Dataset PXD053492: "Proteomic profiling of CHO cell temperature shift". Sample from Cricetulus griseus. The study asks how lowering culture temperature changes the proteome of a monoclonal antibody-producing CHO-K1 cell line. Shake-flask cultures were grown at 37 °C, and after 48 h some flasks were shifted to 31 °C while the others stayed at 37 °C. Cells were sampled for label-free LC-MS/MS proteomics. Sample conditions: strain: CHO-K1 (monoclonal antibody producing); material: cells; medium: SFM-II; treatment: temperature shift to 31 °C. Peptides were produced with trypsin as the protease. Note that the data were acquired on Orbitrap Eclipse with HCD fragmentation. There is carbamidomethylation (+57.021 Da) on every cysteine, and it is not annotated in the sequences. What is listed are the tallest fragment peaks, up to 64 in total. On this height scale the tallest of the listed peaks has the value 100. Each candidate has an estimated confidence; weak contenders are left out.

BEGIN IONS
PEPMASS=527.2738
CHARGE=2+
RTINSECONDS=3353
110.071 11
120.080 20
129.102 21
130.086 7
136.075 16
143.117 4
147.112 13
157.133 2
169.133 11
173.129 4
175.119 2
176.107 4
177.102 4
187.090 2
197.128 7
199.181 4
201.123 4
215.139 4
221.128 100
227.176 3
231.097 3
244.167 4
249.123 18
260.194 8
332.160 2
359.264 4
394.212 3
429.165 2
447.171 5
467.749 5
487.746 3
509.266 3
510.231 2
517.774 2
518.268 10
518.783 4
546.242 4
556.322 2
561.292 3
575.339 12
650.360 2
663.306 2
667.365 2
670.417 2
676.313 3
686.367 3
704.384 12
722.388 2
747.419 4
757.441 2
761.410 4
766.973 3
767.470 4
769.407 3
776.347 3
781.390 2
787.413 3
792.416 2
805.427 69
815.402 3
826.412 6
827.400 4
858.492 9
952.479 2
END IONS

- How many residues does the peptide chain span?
  Residue count: 9.

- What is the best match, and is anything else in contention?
  TFTESEVLK
Certainty: very strong, 99%

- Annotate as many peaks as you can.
  147.112  y1
260.194  y2
359.264  y3
575.339  y5
704.384  y6
805.427  y7
249.123  b2
129.102  y1-H2O
130.086  y1-NH3
686.367  y6-H2O
787.413  y7-H2O
394.212  y7-H2O(2+)
467.749  y8-H2O(2+)
332.160  b3-H2O
776.347  b7-H2O
221.128  a2
518.268  prec-H2O(2+)
231.097  int. TE
447.171  int. TESE
120.080  immonium F

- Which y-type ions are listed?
  y1, y2, y3, y5, y6 and y7.